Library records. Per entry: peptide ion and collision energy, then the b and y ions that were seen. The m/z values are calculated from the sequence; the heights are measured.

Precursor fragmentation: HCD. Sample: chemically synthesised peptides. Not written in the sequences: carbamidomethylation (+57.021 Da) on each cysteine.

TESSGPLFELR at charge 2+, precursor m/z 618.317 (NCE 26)
	1005.536   999 (y9)
	231.098   749 (b2)
	774.451   340 (y6)
	831.472   330 (y7)
	918.504   290 (y8)
	564.314   150 (y4)
	318.130   130 (b3)
	417.246   130 (y3)
	503.272   110 (y9²⁺)
	387.729   100 (y6²⁺)
	416.240   90 (y7²⁺)
	175.119   60 (y1)
	288.203   60 (y2)
	462.183   40 (b5)
	677.398   30 (y5)
	405.162   20 (b4)
	459.756   20 (y8²⁺)
	567.793   20 (y10²⁺)
	672.320   10 (b7)
	819.388   10 (b8)
	1134.579   10 (y10)

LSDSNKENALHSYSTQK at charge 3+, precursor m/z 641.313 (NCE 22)
	425.706   999 (y7²⁺)
	605.297   914 (b11²⁺)
	713.346   829 (y6)
	861.408   719 (y15²⁺)
	850.405   658 (y7)
	888.406   463 (b8)
	648.813   439 (b12²⁺)
	904.924   439 (y16²⁺)
	626.314   390 (y5)
	1072.527   378 (b10)
	147.113   280 (y1)
	803.895   280 (y14²⁺)
	959.443   280 (b9)
	201.123   256 (b2)
	480.225   231 (b9²⁺)
	574.788   207 (y10²⁺)
	639.310   207 (y11²⁺)
	760.379   171 (y13²⁺)
	703.357   158 (y12²⁺)
	774.363   158 (b7)
	824.384   146 (b15²⁺)
	482.248   110 (y8²⁺)
	316.150   98 (b3)
	536.767   98 (b10²⁺)
	730.344   85 (b13²⁺)
	773.860   85 (b14²⁺)
	444.707   73 (b8²⁺)
	517.225   73 (b5)
	517.767   73 (y9²⁺)
	645.320   73 (b6)
	463.251   61 (y4)
	376.219   49 (y3)
	963.489   49 (y8)
	403.182   37 (b4)

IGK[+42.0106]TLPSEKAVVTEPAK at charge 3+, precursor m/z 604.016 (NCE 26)
	848.978   999 (y16²⁺)
	735.414   659 (y14²⁺)
	628.348   569 (y12²⁺)
	820.467   270 (y15²⁺)
	341.218   220 (b3)
	684.890   210 (y13²⁺)
	644.361   140 (y6)
	814.467   120 (y8)
	315.203   100 (y3)
	743.430   100 (y7)
	534.308   90 (b10²⁺)
	1255.689   80 (y12)
	545.293   70 (y5)
	555.350   70 (b5)
	171.113   60 (b2)
	147.113   30 (y1)
	471.785   30 (y9²⁺)
	583.843   30 (b11²⁺)
	579.822   20 (y11²⁺)
	868.477   20 (b8)
	942.562   20 (y9)
	996.572   20 (b9)
	1158.636   20 (y11)
	1067.609   10 (b10)

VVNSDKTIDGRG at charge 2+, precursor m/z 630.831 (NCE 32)
	289.162   999 (y3)
	531.762   969 (y10²⁺)
	1062.517   859 (y10)
	618.321   729 (y6)
	581.297   579 (y11²⁺)
	746.416   500 (y7)
	948.474   500 (y9)
	199.144   380 (b2)
	861.442   320 (y8)
	517.273   270 (y5)
	404.189   190 (y4)
	474.741   190 (y9²⁺)
	972.500   190 (b9)
	313.187   170 (b3)
	515.246   70 (b5)
	373.711   60 (y7²⁺)
	1161.586   60 (y11)
	431.225   50 (y8²⁺)
	593.315   50 (b11²⁺)
	744.389   40 (b7)

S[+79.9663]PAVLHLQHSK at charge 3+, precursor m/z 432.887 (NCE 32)
	375.206   999 (y6²⁺)
	749.405   959 (y6)
	612.346   949 (y5)
	481.283   849 (y8²⁺)
	516.801   819 (y9²⁺)
	431.748   739 (y7²⁺)
	147.113   689 (y1)
	234.145   629 (y2)
	565.327   559 (y10²⁺)
	862.489   519 (y7)
	371.204   470 (y3)
	499.262   440 (y4)
	306.677   150 (y5²⁺)
	961.558   90 (y8)

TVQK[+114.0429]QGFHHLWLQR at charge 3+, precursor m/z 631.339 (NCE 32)
	201.123   999 (b2)
	715.425   569 (y5)
	602.341   549 (y4)
	852.484   549 (y6)
	782.418   480 (y11²⁺)
	846.448   390 (y12²⁺)
	175.119   280 (y1)
	597.320   230 (y9²⁺)
	989.543   210 (y7)
	426.746   190 (y6²⁺)
	416.262   170 (y3)
	303.178   150 (y2)
	495.275   140 (y7²⁺)
	661.349   140 (y10²⁺)
	1193.633   130 (y9)
	1321.691   90 (y10)
	903.468   80 (b7)
	329.182   60 (b3)
	571.320   50 (b4)
	568.809   40 (y8²⁺)

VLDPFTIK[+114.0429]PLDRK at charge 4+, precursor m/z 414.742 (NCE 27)
	628.378   999 (y5)
	542.827   629 (y8²⁺)
	435.761   549 (y6²⁺)
	492.303   360 (y7²⁺)
	443.594   250 (y10³⁺)
	425.239   240 (b4)
	870.516   190 (y6)
	328.187   180 (b3)
	616.362   180 (y9²⁺)
	664.888   170 (y10²⁺)
	213.160   130 (b2)
	303.214   120 (y2)
	314.692   120 (y5²⁺)
	572.308   90 (b5)
	418.241   60 (y3)
	531.325   60 (y4)
	147.113   50 (y1)
	152.111   40 (y2²⁺)
	362.221   30 (y8³⁺)
	328.538   20 (y7³⁺)
	481.937   20 (y11³⁺)
	673.356   20 (b6)
	722.401   20 (y11²⁺)
	983.600   20 (y7)
	1084.647   20 (y8)